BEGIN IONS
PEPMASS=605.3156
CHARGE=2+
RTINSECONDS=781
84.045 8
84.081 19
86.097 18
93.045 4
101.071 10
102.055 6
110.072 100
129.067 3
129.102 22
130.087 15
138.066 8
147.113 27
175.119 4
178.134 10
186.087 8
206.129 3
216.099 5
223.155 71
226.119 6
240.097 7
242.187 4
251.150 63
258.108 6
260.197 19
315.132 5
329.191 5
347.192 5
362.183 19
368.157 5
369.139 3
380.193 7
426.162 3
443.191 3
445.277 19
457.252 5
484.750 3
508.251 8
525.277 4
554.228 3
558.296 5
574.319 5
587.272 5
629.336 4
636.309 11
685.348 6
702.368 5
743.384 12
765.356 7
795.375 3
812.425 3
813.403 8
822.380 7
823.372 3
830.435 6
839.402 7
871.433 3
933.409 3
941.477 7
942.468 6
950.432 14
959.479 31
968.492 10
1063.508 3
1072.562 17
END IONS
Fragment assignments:
  84.045 Imm-E-H2O
  84.081 Imm-K-NH3
  86.097 Imm-L/I
  101.071 Imm-Q
  102.055 Imm-E
  110.072 Imm-H
  129.102 y1-H2O
  130.087 y1-NH3
  147.113 y1
  186.087 int. GQ
  223.155 a2
  240.097 int. EQ-H2O
  242.187 y2-H2O
  251.150 b2
  258.108 int. EQ
  260.197 y2
  315.132 int. QEG
  362.183 b3-H2O
  380.193 b3
  443.191 int. QQEG
  445.277 y4
  508.251 b4
  574.319 y5
  636.309 b5
  685.348 y6-NH3
  765.356 b6
  812.425 y7-H2O
  813.403 y7-NH3
  822.380 b7
  830.435 y7
  933.409 b8-NH3
  941.477 y8-H2O
  950.432 b8
  959.479 y8
  1063.508 b9
  1072.562 y9
Candidate peptides: {"HLEQQEGQLK": "99%"}
Precursor mass error: +1.4 ppm; Intensity explained: 81%; Precursor neutral mass: 1208.617 Da; Order not shown by the fragments: none
Further peaks fit a co-eluting peptide: NEPQNATGAPGR [z=2] - y1 175.119, y3 329.191, y5 457.252, y6 558.296, y7 629.336, y8 743.384, y9 871.433, y10 968.492

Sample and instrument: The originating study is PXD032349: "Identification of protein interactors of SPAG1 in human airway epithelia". The biological material was derived from Homo sapiens. Cleavage enzyme: trypsin. Instrument: Q Exactive HF; fragmentation: HCD.